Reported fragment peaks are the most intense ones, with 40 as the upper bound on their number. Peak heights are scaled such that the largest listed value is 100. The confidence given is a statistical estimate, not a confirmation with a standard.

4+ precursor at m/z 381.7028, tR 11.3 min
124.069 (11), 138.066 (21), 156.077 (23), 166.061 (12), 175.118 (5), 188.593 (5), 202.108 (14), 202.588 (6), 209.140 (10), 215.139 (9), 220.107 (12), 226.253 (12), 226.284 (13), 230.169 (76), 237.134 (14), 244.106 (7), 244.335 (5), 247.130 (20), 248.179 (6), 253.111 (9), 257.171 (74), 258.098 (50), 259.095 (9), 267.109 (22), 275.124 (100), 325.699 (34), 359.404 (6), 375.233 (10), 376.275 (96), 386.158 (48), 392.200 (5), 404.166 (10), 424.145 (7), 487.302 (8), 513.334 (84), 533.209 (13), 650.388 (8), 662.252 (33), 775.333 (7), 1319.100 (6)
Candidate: HHEEEIVHHK[TMT6plex]
Confidence: almost certain
Modifications: a TMT 6/10/11-plex tag on K10; Chemical formula: C64[13C]4H103N20[15N]O19; Theoretical neutral mass: 1522.7844 Da; Bonds covered: 8 of 9; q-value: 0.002; Organism: Homo sapiens; Measured neutral mass: 1522.782 Da; Order not fixed by the main ion series: none
Assigned peaks:
  138.066 b2++
  202.588 b3++
  209.140 int(VH-CO)
  230.169 tag ion
  237.134 int(VH)
  247.130 a2+
  257.171 y2++
  267.109 b4++
  275.124 b2+
  325.699 y3++
  375.233 y4++
  376.275 y1+
  386.158 b3-H2O+
  404.166 b3+
  513.334 y2+
  533.209 b4+
  650.388 y3+
  662.252 b5+
  775.333 b6+

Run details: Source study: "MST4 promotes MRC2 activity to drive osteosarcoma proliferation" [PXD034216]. Source organism: Homo sapiens. Proteolysis: trypsin. MS/MS on Orbitrap Fusion, fragmentation by HCD.